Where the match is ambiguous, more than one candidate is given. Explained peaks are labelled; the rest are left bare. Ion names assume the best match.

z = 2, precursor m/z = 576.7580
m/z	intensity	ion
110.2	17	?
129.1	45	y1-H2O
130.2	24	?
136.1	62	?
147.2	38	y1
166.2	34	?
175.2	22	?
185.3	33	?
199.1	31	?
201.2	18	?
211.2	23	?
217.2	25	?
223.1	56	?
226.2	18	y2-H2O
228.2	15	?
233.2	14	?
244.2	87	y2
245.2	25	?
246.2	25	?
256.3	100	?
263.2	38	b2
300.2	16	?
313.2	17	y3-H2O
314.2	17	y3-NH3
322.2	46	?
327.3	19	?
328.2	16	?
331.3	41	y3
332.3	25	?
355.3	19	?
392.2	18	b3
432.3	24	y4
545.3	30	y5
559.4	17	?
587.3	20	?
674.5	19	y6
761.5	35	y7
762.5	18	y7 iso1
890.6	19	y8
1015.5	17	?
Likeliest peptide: M[Oxidation]DESELTSPK - 99%
Mods: oxidation on M1 | Chemical formula: C46H77N11O21S | Calculated monoisotopic mass: 1151.5016 Da | Explained intensity: 39% | Bond coverage: 8 of 9 | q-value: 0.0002 | Protein: H/ACA ribonucleoprotein complex subunit 4 (LOC413805, A0A7M7H2M4) | Protein positions: 448-457 | Species: Apis mellifera | Precursor neutral mass: 1151.501 Da | Order not fixed by the main ion series: M1-D2

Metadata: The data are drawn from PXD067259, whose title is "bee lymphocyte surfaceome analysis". The sample is from Apis mellifera. The sample: material: hemocytes; extract: cell-surface tryptic shaving peptides. The sample was digested using trypsin. Precursors were fragmented using HCD; instrument: Orbitrap Exploris 240. Fragment m/z values are accurate only to about 0.5.